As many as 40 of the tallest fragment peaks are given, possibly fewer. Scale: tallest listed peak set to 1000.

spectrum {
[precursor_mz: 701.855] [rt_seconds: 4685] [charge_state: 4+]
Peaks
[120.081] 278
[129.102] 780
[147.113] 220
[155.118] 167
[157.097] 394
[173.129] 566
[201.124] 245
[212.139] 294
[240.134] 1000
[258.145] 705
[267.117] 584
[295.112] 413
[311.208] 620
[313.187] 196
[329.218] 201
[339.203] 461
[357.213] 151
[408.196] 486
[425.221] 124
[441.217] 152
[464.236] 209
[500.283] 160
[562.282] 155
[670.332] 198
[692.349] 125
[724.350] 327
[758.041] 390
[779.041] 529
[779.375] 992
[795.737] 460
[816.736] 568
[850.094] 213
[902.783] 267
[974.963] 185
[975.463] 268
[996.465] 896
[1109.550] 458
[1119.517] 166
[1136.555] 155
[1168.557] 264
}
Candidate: VGTVIGSNKLEQM[Oxidation]PSKEDAIEHFMK
Estimated confidence: 0.80
Other contenders: VGTVIGSNKLEQMPSKEDAIEHFM[Oxidation]K, probability 0.10
The site of the modification is ambiguous.
Precursor neutral mass: 2803.391 Da
Peak annotations for the first candidate:
147.113 → y1
425.221 → y3
562.282 → y4
1119.517 → y9
974.963 → y16++
779.041 → y20+++
816.736 → y21+++
157.097 → b2
258.145 → b3
357.213 → b4
408.196 → y3-NH3
240.134 → b3-H2O
339.203 → b4-H2O
129.102 → a2
329.218 → a4
173.129 → int(TV-CO)
201.124 → int(TV)
313.187 → int(PSK)
120.081 → imm(F)
779.375 → y20+++ M+1
975.463 → y16++ M+1

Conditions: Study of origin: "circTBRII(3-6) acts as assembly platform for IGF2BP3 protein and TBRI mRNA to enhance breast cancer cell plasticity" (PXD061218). Sample source (organism): Homo sapiens. The protease used was trypsin. The mass spectrometer used was Orbitrap Exploris 480, with HCD as the fragmentation method.